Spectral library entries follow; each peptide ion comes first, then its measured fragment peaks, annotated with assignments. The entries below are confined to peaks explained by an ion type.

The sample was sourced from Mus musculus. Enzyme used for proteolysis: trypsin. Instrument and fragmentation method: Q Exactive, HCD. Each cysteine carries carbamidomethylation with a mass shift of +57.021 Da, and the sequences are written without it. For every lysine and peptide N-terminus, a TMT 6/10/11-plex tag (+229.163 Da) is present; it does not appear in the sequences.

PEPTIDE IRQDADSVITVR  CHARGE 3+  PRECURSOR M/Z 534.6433
101.0713;68 = Q immonium
112.0870;129 = R-NH3 immonium
158.0921;209 = y1-NH3
173.1283;148 = TV-CO internal
175.1187;1000 = y1
201.1230;127 = TV internal
230.1698;357 = cleaved tag
250.1808;156 = b2^2
257.1602;100 = y2-NH3
274.1867;84 = y2
305.6966;69 = b3-NH3^2
315.2588;73 = a1
343.2534;141 = b1
358.2080;106 = y3-NH3
371.7234;803 = b4^2
375.2344;246 = y3
464.7554;668 = b6^2
482.3280;145 = b2-NH3
488.3187;327 = y4
499.2657;113 = b7-H2O^2
499.3537;72 = b2
508.2713;407 = b7^2
528.6392;53 = p-H2O^3
548.8003;84 = b8-H2O^2
557.8052;355 = b8^2
587.3867;130 = y5
610.3867;86 = b3-NH3
614.3477;159 = b9^2
655.8658;157 = b10-H2O^2
674.4183;491 = y6
725.4136;196 = b4-NH3
789.4453;180 = y7
860.4819;234 = y8
911.4755;77 = b6-NH3
928.5031;80 = b6
998.5113;47 = b7-NH3
1015.5319;80 = b7
1114.6045;99 = b8
Certainty: high, 99%

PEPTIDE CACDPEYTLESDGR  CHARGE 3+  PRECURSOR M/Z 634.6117
102.0552;59 = E immonium
112.0870;51 = R-NH3 immonium
133.0428;94 = C(cam) immonium
136.0755;1000 = Y immonium
158.0921;135 = y1-NH3
175.1187;334 = y1
185.0918;33 = DP-CO internal
187.1438;136 = TL-CO internal
197.1280;29 = TL-H2O internal
199.1074;132 = PE-CO internal
213.0866;58 = DP internal
215.1134;68 = y2-NH3
215.1386;79 = TL internal
227.1022;247 = PE internal
230.1698;198 = cleaved tag
232.1400;705 = y2
237.1228;49 = YT-CO internal
243.1336;36 = LE internal
247.1072;61 = YT-H2O internal
265.1176;53 = YT internal
276.0642;37 = CD internal
330.1399;31 = y3-NH3
347.1668;40 = y3
362.2053;75 = a1
390.2001;292 = b1
417.1746;45 = y4-NH3
433.2425;48 = a2
434.1988;165 = y4
461.2370;173 = b2
545.2309;57 = y5-H2O
563.2407;242 = y5
593.2726;53 = a3
621.2681;107 = b3
676.3249;185 = y6
736.2939;791 = b4
777.3721;214 = y7
934.3950;79 = a6
940.4346;124 = y8
962.3892;236 = b6
Certainty: high, 99%

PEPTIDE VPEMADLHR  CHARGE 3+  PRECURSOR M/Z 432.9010
102.0553;22 = E immonium
104.0531;485 = M immonium
110.0714;330 = H immonium
112.0871;84 = R-NH3 immonium
156.5923;61 = y2^2
158.0922;71 = y1-NH3
175.1188;512 = y1
199.1073;24 = PE-CO internal
213.1342;48 = y3^2
223.1547;23 = LH-CO internal
227.1022;43 = PE internal
230.1699;321 = cleaved tag
251.1502;60 = LH internal
295.1510;89 = y2-NH3
301.2433;252 = a1
312.1773;191 = y2
329.2381;1000 = b1
366.1764;31 = DLH internal
408.2351;42 = y3-NH3
425.2612;353 = y3
426.2914;29 = b2
523.2612;30 = y4-NH3
527.3384;160 = a3
540.2884;250 = y4
555.3331;674 = b3
611.3251;224 = y5
658.3777;32 = a4
686.3724;107 = b4
742.3660;69 = y6
872.4372;39 = b6
Certainty: high, 99%

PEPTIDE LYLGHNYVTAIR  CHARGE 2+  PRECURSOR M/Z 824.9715
110.0714;215 = H immonium
112.0870;35 = R-NH3 immonium
136.0754;83 = Y immonium
158.0921;61 = y1-NH3
175.1187;458 = y1
195.0873;47 = GH internal
230.1698;1000 = cleaved tag
252.1087;45 = HN internal
271.1759;69 = y2-NH3
288.2026;42 = y2
309.1302;43 = GHN internal
315.2587;359 = a1
343.2536;580 = b1
359.2391;63 = y3
460.2870;75 = y4
464.2653;600 = b6^2
472.1937;46 = GHNY internal
478.3218;122 = a2
506.3167;436 = b2
545.7968;322 = b7^2
559.3556;51 = y5
591.4055;62 = a3
595.3309;84 = b8^2
619.4003;167 = b3
636.8492;178 = b9-H2O^2
672.3669;36 = b10-H2O^2
676.4218;215 = b4
722.4180;86 = y6
785.4860;62 = a5
813.4805;103 = b5
815.9661;42 = p-H2O^2
819.4320;47 = y7-NH3
836.4606;132 = y7
927.5233;95 = b6
973.5191;115 = y8
1030.5400;330 = y9
1090.5859;63 = b7
1143.6241;223 = y10
1189.6545;37 = b8
1306.6882;382 = y11
Certainty: high, 99%

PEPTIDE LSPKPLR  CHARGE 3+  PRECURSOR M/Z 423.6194
112.0870;110 = R-NH3 immonium
157.1081;48 = y1-H2O
158.0922;129 = y1-NH3
175.1187;1000 = y1
230.1698;995 = cleaved tag
315.2589;123 = a1
343.2538;194 = b1
368.2287;216 = y3-NH3
385.2549;151 = y3
420.2863;141 = y5^2
430.2855;288 = b2
442.8012;901 = b4^2
463.8017;254 = y6^2
542.3473;78 = SPK internal
547.8739;119 = b6^2
839.5674;55 = y5
926.5973;48 = y6
Certainty: fairly high, 85%

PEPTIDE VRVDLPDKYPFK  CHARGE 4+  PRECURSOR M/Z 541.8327
120.0807;93 = F immonium
136.0754;130 = Y immonium
213.0867;30 = PD internal
230.1698;430 = cleaved tag
243.1730;86 = b2^2
310.7013;50 = y3^2
329.2378;30 = b1
350.2204;1000 = b4^2
376.2749;246 = y1
406.7623;50 = b5^2
461.2895;29 = b8^3
468.3131;45 = b2-NH3
506.3127;49 = y2-NH3
512.8021;168 = b7^2
515.6445;37 = b9^3
523.3433;111 = y2
567.3813;28 = b3-NH3
570.3430;29 = PDK internal
570.8615;186 = y5^2
620.3955;389 = y3
628.3770;33 = y6^2
676.9009;158 = y7^2
682.4070;159 = b4-NH3
682.9169;33 = b8-NH3^2
691.4294;26 = b8^2
699.4326;76 = b4
733.4489;85 = y8^2
783.4572;59 = y4
795.4911;35 = b5-NH3
812.5178;23 = b5
1024.5969;63 = b7
Certainty: high, 99%